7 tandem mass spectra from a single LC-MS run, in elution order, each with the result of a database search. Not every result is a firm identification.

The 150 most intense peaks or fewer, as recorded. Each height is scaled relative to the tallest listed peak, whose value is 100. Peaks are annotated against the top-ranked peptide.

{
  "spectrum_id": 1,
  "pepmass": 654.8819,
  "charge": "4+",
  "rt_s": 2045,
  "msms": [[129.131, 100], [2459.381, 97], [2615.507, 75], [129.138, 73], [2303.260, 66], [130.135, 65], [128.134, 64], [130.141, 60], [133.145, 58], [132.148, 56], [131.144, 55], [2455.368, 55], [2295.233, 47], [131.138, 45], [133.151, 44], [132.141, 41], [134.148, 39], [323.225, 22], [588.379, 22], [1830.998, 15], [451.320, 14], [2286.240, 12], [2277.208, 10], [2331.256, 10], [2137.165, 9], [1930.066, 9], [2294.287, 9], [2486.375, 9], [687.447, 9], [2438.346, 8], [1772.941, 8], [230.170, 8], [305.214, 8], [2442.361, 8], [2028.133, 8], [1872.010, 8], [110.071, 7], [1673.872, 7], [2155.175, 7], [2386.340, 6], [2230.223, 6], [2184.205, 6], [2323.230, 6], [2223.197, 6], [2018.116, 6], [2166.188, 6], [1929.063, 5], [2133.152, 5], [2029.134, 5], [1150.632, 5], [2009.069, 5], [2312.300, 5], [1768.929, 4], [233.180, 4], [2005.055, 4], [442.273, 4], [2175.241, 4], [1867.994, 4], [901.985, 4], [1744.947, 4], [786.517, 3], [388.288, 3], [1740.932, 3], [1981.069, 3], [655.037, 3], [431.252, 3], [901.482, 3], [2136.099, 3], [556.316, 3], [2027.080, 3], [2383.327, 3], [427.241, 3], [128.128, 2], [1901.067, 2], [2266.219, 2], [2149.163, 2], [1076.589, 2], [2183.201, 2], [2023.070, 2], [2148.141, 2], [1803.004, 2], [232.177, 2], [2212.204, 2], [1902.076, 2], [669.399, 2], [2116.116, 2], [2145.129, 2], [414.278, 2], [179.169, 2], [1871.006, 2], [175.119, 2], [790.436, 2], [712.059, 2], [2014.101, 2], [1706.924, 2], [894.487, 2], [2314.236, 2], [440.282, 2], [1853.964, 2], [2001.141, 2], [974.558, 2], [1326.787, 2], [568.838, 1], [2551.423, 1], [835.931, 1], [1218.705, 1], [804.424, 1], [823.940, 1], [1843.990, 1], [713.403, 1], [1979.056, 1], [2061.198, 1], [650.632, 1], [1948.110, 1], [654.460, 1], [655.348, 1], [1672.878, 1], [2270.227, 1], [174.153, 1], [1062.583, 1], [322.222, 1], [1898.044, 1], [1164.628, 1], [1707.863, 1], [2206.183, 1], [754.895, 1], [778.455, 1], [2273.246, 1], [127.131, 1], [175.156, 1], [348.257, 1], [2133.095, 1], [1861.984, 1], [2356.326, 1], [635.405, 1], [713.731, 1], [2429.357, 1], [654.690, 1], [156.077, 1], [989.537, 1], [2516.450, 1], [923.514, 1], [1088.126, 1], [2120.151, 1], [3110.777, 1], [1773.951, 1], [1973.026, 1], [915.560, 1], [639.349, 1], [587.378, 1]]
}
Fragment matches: no assignments
Top hit: unassigned

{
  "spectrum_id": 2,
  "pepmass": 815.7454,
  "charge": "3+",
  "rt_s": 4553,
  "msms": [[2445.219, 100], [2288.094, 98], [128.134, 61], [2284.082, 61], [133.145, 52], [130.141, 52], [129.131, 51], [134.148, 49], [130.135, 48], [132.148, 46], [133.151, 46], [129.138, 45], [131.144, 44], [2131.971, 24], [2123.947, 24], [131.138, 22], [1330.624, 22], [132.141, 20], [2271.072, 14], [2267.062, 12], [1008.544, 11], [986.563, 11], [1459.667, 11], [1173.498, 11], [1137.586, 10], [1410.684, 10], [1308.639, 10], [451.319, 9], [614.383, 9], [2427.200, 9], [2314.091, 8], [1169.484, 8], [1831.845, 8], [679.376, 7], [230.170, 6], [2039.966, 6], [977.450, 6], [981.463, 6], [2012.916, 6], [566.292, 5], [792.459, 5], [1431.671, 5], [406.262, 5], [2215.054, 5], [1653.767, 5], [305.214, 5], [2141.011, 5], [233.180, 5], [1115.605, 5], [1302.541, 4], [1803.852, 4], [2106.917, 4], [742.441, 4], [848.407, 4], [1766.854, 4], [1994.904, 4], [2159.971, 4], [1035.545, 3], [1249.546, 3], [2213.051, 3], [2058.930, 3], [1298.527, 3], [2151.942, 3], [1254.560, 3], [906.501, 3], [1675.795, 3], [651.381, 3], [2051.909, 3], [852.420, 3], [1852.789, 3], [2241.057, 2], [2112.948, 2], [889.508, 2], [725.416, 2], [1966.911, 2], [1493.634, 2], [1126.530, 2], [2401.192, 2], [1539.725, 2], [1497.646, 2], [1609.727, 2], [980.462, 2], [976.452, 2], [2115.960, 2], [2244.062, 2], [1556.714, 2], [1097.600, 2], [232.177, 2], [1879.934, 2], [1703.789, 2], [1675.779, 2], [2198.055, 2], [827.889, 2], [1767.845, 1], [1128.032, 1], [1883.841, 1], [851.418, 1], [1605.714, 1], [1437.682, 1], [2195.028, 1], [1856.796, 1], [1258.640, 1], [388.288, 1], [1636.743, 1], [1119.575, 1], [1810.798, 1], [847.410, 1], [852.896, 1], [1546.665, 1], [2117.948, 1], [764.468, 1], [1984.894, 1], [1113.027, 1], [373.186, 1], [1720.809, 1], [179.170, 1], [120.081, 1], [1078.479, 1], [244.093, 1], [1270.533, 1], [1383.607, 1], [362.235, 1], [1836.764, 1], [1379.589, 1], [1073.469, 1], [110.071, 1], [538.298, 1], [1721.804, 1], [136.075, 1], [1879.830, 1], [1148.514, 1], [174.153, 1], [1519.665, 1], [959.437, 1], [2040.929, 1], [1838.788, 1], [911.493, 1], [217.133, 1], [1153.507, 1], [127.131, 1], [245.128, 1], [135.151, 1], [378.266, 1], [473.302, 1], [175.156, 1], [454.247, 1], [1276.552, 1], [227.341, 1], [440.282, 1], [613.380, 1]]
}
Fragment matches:
451.319,y1
614.383,y2
742.441,y3
889.508,y4
986.563,y5
1115.605,y6
1410.684,y9
1539.725,y10
1653.767,y11
1766.854,y12
1879.934,y13
2039.966,y14
406.262,b1
566.292,b2
679.376,b3
792.459,b4
906.501,b5
1035.545,b6
1330.624,b9
1459.667,b10
1556.714,b11
1703.789,b12
1831.845,b13
1994.904,b14
725.416,y3-NH3
1097.600,y6-H2O
1636.743,y11-NH3
1119.575,b7-NH3
378.266,a1
538.298,a2
651.381,a3
764.468,a4
1431.671,a10
1675.795,a12
1803.852,a13
1966.911,a14
2445.219,precursor
373.186,int PFQ
120.081,immonium F
136.075,immonium Y
305.214,tag ion
127.131,tag reporter
128.134,tag reporter
129.131,tag reporter
129.138,tag reporter
130.135,tag reporter
130.141,tag reporter
131.138,tag reporter
131.144,tag reporter
132.141,tag reporter
132.148,tag reporter
133.145,tag reporter
133.151,tag reporter
134.148,tag reporter
135.151,tag reporter
1767.845,y12 M+1
Top hit: (+304.21)-TC(+57.02)LLNETGDEPFQYK(+304.21) plus a sodium ion in place of a proton (+21.982 Da), site not determined, 90%

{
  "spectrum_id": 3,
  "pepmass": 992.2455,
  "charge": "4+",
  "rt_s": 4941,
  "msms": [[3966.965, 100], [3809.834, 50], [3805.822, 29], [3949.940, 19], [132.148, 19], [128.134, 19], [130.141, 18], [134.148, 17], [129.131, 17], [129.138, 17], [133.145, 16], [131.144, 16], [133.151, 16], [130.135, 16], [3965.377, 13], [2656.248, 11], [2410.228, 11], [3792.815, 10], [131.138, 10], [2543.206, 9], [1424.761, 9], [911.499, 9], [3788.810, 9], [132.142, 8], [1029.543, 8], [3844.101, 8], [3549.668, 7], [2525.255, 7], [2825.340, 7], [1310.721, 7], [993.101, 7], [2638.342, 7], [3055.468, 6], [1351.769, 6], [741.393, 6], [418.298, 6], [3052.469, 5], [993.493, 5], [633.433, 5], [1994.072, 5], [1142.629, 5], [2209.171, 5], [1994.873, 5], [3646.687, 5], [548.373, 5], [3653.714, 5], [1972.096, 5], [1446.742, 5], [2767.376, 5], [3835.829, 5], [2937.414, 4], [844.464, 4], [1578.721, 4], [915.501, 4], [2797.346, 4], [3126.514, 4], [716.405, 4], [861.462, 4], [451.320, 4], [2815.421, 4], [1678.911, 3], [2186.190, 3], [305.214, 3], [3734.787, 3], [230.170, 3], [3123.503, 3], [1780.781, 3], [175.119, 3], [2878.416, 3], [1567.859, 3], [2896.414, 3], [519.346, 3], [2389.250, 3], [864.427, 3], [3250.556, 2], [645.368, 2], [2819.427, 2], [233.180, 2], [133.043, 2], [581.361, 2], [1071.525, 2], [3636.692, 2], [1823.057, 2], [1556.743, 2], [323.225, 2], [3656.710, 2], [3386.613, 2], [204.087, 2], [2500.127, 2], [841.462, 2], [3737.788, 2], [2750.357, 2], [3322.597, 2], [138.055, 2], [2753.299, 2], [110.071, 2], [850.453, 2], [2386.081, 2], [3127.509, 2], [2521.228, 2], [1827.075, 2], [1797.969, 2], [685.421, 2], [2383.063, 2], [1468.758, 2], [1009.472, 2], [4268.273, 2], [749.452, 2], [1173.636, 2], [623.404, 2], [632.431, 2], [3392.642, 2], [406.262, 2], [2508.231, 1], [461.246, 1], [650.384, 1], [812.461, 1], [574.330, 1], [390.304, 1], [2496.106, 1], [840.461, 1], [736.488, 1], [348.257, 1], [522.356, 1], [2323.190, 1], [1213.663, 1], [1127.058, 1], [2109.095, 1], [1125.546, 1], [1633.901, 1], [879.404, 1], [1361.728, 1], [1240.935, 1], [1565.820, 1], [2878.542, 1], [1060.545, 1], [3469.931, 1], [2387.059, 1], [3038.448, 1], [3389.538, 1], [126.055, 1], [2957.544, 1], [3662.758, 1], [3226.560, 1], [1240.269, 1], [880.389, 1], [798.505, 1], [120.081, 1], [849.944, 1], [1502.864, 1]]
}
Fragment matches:
175.119,y1
461.246,y4
574.330,y5
645.368,y6
716.405,y7
844.464,y8
915.501,y9
1029.543,y10
1142.629,y11
1213.663,y12
1310.721,y13
1424.761,y14
1972.096,y16
2186.190,y18
2323.190,y19
2410.228,y20
2525.255,y21
2638.342,y22
2767.376,y23
3055.468,y25
3126.514,y26
418.298,b1
581.361,b2
741.393,b3
840.461,b4
911.499,b5
1071.525,b6
1556.743,b10
1780.781,b12
1994.873,b14
2656.248,b17
2753.299,b18
2937.414,b20
3250.556,b23
3392.642,b25
2508.231,y21-NH3
2750.357,y23-NH3
2878.416,y24-NH3
3038.448,y25-NH3
390.304,a1
812.461,a4
133.043,immonium C(cam)
305.214,tag ion
128.134,tag reporter
129.131,tag reporter
129.138,tag reporter
130.135,tag reporter
130.141,tag reporter
131.138,tag reporter
131.144,tag reporter
132.142,tag reporter
132.148,tag reporter
133.145,tag reporter
133.151,tag reporter
134.148,tag reporter
3127.509,y26 M+1
Top hit: (+304.21)-IYC(+57.02)VAC(+57.02)QELDSDVDK(+304.21)DNPALNAQAALSQAR, carrying a sodium ion in place of a proton (+21.982 Da) at an undetermined site, 90%

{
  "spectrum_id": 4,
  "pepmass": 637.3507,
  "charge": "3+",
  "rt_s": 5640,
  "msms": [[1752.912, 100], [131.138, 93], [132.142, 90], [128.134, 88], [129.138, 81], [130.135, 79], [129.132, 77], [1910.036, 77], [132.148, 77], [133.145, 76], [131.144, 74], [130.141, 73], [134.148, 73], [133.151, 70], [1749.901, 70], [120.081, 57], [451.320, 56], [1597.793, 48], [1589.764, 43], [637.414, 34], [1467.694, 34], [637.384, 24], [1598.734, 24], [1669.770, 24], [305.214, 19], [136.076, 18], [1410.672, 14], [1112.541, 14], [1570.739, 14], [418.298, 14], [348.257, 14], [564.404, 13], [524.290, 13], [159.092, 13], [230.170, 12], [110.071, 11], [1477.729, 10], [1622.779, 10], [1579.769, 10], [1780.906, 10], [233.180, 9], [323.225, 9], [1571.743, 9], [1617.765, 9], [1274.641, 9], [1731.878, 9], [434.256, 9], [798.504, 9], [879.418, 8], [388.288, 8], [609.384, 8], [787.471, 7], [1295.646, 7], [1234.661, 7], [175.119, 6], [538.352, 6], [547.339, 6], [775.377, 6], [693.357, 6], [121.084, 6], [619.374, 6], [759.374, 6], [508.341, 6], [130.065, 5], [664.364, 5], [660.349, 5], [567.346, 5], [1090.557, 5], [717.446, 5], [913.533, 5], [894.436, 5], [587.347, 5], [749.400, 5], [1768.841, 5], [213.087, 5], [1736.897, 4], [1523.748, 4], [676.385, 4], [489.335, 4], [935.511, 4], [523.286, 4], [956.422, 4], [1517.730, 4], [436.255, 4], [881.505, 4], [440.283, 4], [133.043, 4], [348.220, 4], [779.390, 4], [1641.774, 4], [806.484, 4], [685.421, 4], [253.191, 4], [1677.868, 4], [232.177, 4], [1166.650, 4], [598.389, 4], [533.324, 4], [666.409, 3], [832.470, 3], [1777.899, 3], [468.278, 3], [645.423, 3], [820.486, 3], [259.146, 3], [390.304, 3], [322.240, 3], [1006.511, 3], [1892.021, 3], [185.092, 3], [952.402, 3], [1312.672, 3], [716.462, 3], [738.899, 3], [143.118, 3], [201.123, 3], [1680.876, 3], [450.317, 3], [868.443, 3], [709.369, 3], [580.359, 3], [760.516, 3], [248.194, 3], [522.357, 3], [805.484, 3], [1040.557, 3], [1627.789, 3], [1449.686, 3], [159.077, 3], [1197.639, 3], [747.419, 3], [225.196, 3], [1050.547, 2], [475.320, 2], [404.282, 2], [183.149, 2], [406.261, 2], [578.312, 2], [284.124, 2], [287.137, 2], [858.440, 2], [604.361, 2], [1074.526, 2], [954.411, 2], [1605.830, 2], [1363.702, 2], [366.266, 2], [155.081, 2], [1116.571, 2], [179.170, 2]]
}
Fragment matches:
451.320,y1
538.352,y2
685.421,y3
798.504,y4
913.533,y5
1050.547,y6
1234.661,y8
1363.702,y9
738.899,y10^2
434.256,b1
547.339,b2
676.385,b3
747.419,b4
1112.541,b7
406.261,a1
1910.036,precursor
120.081,immonium F
305.214,tag ion
128.134,tag reporter
129.132,tag reporter
129.138,tag reporter
130.135,tag reporter
130.141,tag reporter
131.138,tag reporter
131.144,tag reporter
132.142,tag reporter
132.148,tag reporter
133.145,tag reporter
133.151,tag reporter
134.148,tag reporter
121.084,immonium F M+1
Top hit: (+304.21)-ELEALDDIFSK(+304.21) + a sodium ion in place of a proton (+21.982 Da) (site open), 75%

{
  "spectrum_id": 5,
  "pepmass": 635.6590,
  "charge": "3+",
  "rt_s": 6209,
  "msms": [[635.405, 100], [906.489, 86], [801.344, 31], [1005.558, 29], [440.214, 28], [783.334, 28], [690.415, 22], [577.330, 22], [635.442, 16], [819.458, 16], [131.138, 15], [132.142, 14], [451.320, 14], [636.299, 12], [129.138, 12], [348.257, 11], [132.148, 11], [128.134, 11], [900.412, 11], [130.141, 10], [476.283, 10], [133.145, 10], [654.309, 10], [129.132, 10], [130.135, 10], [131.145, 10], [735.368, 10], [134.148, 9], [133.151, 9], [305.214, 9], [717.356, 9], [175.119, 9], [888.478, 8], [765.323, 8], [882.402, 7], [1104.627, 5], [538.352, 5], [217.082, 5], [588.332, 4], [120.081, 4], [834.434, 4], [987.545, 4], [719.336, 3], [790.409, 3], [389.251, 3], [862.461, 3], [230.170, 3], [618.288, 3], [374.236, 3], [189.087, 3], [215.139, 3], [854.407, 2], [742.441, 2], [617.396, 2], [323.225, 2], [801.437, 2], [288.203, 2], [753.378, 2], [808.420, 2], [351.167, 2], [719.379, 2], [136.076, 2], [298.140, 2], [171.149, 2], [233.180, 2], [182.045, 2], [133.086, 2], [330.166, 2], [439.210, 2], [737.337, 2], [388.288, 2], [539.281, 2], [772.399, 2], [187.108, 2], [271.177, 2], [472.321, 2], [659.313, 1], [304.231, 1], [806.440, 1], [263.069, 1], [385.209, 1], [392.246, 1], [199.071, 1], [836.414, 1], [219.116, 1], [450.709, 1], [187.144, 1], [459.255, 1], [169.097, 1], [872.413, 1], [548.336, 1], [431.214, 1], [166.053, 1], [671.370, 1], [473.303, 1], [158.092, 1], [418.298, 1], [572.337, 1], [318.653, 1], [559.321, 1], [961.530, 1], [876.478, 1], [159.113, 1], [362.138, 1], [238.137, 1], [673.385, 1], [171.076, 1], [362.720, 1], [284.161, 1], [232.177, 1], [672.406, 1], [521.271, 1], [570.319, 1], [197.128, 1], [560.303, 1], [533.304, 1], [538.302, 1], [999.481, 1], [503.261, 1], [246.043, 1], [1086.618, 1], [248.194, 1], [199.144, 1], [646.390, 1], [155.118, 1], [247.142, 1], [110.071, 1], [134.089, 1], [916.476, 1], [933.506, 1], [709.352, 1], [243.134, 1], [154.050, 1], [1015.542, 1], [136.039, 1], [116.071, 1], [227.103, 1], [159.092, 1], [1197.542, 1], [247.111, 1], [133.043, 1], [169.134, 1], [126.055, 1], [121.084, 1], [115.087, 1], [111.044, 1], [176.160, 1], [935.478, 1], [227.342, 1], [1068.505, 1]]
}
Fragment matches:
175.119,y1
288.203,y2
389.251,y3
476.283,y4
577.330,y5
690.415,y6
819.458,y7
906.489,y8
1005.558,y9
1104.627,y10
801.344,b4
900.412,b5
999.481,b6
158.092,y1-NH3
271.177,y2-NH3
459.255,y4-NH3
559.321,y5-H2O
560.303,y5-NH3
672.406,y6-H2O
673.385,y6-NH3
888.478,y8-H2O
987.545,y9-H2O
1086.618,y10-H2O
783.334,b4-H2O
882.402,b5-H2O
1068.505,b7-H2O
1197.542,b8-H2O
872.413,a5
159.113,int VS-CO
169.097,int VS-H2O
171.076,int TS-H2O
171.149,int VV-CO
187.108,int VS
187.144,int LT-CO
189.087,int TS
197.128,int LT-H2O
199.071,int SE-H2O
199.144,int VV
215.139,int LT
217.082,int SE
243.134,int EL
330.166,int SEL
431.214,int SELT
305.214,tag ion
128.134,tag reporter
129.132,tag reporter
129.138,tag reporter
130.135,tag reporter
130.141,tag reporter
131.138,tag reporter
131.145,tag reporter
132.142,tag reporter
132.148,tag reporter
133.145,tag reporter
133.151,tag reporter
134.148,tag reporter
Top hit: (+304.21)-C(+47.98)VDMVVSELTSTIR, 85%

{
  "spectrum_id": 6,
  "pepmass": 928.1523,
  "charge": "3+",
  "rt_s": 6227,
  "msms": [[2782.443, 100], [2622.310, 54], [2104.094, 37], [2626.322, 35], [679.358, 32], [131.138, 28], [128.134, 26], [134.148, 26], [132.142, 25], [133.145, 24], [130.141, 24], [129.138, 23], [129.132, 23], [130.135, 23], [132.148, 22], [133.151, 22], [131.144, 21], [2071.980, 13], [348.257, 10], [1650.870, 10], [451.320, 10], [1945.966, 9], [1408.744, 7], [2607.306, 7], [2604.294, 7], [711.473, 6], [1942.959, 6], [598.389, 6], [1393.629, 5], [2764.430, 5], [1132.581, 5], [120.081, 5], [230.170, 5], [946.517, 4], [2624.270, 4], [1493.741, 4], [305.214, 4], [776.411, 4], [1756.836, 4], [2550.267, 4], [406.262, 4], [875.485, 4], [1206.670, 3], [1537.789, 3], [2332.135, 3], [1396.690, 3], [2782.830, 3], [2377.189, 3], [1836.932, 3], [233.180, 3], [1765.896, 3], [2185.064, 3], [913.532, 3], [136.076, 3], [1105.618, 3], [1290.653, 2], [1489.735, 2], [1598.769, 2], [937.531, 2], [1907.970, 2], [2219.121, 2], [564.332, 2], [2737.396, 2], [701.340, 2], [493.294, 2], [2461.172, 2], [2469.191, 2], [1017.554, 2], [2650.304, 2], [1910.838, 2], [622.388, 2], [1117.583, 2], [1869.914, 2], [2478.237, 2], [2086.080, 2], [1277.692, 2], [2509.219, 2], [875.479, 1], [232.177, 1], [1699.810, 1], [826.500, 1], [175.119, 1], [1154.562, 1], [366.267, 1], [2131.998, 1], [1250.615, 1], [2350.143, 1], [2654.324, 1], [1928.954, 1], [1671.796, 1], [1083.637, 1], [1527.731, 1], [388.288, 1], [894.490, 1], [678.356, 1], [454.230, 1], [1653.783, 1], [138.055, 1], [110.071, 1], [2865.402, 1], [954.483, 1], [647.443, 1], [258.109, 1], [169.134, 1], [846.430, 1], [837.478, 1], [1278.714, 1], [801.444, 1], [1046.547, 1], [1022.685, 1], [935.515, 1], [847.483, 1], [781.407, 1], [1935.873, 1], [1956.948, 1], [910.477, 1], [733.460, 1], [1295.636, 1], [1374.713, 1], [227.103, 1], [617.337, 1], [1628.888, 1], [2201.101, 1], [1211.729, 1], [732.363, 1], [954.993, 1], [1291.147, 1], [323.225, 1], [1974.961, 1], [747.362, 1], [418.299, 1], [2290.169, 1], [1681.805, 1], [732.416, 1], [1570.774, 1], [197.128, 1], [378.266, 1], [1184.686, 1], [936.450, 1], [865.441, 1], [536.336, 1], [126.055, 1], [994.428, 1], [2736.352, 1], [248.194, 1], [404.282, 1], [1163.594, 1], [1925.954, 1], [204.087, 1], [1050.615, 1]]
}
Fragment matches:
451.320,y1
598.389,y2
711.473,y3
826.500,y4
913.532,y5
1083.637,y7
1184.686,y8
1537.789,y11
1650.870,y12
1765.896,y13
1836.932,y14
1907.970,y15
954.483,y15^2
2104.094,y17
2219.121,y18
2290.169,y19
2377.189,y20
406.262,b1
493.294,b2
564.332,b3
679.358,b4
776.411,b5
875.479,b6
946.517,b7
1017.554,b8
1132.581,b9
1396.690,b11
1527.731,b12
1598.769,b13
1699.810,b14
1756.836,b15
1869.914,b16
1956.948,b17
2071.980,b18
2185.064,b19
2332.135,b20
2086.080,y17-H2O
2201.101,y18-H2O
1681.805,b14-H2O
378.266,a1
536.336,a3
847.483,a6
1570.774,a13
1928.954,a17
2782.443,precursor
258.109,int AAD
454.230,int PVAAD
120.081,immonium F
305.214,tag ion
128.134,tag reporter
129.132,tag reporter
129.138,tag reporter
130.135,tag reporter
130.141,tag reporter
131.138,tag reporter
131.144,tag reporter
132.142,tag reporter
132.148,tag reporter
133.145,tag reporter
133.151,tag reporter
134.148,tag reporter
954.993,y15^2 M+1
Top hit: (+304.21)-TSADPVAADLEMATGLSDIFK(+304.21) plus a sodium ion in place of a proton (+21.982 Da), site not determined, 90%

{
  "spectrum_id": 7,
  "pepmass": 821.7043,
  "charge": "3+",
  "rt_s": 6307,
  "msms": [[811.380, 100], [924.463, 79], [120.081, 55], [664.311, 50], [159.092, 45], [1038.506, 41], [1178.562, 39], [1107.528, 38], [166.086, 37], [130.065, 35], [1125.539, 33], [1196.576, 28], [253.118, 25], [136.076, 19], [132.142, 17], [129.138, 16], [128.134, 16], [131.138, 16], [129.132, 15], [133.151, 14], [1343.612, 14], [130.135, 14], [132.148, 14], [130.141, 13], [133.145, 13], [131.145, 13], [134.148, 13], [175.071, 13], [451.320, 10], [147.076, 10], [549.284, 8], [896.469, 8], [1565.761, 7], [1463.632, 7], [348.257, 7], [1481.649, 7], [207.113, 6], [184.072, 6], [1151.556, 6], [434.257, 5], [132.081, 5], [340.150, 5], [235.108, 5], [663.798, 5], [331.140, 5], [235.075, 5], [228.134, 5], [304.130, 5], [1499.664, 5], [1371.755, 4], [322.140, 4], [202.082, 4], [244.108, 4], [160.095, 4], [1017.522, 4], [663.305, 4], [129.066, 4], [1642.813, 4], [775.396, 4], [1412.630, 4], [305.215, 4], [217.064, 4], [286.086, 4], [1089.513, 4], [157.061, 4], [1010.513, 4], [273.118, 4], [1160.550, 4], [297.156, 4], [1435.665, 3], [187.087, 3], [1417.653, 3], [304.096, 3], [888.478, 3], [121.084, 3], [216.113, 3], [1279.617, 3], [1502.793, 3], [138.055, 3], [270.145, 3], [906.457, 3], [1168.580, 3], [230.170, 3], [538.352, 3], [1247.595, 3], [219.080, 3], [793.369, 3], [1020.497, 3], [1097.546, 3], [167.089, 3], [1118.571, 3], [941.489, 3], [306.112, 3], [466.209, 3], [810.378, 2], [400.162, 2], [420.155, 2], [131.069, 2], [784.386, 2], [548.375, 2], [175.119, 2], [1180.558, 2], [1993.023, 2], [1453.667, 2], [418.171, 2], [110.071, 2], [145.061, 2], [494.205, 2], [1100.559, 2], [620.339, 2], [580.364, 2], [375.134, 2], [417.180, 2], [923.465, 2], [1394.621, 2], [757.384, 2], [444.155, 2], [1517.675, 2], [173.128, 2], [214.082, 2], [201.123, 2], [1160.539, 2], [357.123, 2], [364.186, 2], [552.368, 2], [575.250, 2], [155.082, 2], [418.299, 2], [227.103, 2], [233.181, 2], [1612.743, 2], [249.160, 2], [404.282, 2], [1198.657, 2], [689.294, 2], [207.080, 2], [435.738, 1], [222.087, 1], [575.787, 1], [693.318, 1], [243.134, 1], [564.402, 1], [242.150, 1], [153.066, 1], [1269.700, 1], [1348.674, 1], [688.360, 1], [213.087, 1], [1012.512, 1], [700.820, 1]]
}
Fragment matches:
166.086,y1
253.118,y2
340.150,y3
434.257,b1
549.284,b2
664.311,b3
811.380,b4
924.463,b5
1038.506,b6
1125.539,b7
1196.576,b8
1343.612,b9
1517.675,b11
235.108,y2-H2O
322.140,y3-H2O
793.369,b4-H2O
906.457,b5-H2O
1020.497,b6-H2O
1107.528,b7-H2O
1178.562,b8-H2O
1279.617,b9-CH4SO
1412.630,b10-H2O
1499.664,b11-H2O
1612.743,b12-H2O
896.469,a5
1010.513,a6
1097.546,a7
1168.580,a8
145.061,int SG
147.076,int SS-CO
157.061,int SS-H2O
173.128,int SL-CO
175.071,int SS
184.072,int NS-H2O
201.123,int SL
202.082,int NS
207.080,int M(+15.99)S-CO
216.113,int GW-CO
217.064,int M(+15.99)S-H2O
219.080,int AM(+15.99)
228.134,int LN
235.075,int M(+15.99)S
244.108,int GW
273.118,int NSA
306.112,int SAM(+15.99)
331.140,int SGW
364.186,int SLY
418.171,int SGWS
420.155,int NSAM(+15.99)
494.205,int YSGW
120.081,immonium F
136.076,immonium Y
159.092,immonium W
305.215,tag ion
128.134,tag reporter
129.132,tag reporter
129.138,tag reporter
130.135,tag reporter
130.141,tag reporter
131.138,tag reporter
131.145,tag reporter
132.142,tag reporter
132.148,tag reporter
133.145,tag reporter
133.151,tag reporter
134.148,tag reporter
121.084,immonium F M+1
160.095,immonium W M+1
167.089,y1 M+1
Top hit: (+304.21)-EDDFLNSAM(+15.99)SSLYSGWSSF, 99%

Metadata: The origin of the sample is Rattus norvegicus. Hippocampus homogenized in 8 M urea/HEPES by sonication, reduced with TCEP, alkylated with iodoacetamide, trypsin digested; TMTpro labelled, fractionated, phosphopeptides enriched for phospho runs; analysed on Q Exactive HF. Recorded for this sample: material: hippocampus; time: aged (70 weeks old at start); tmt mix: ethanol gavage and water gavage rats; fraction: 23. For digestion, trypsin was used. MS used: Q Exactive HF.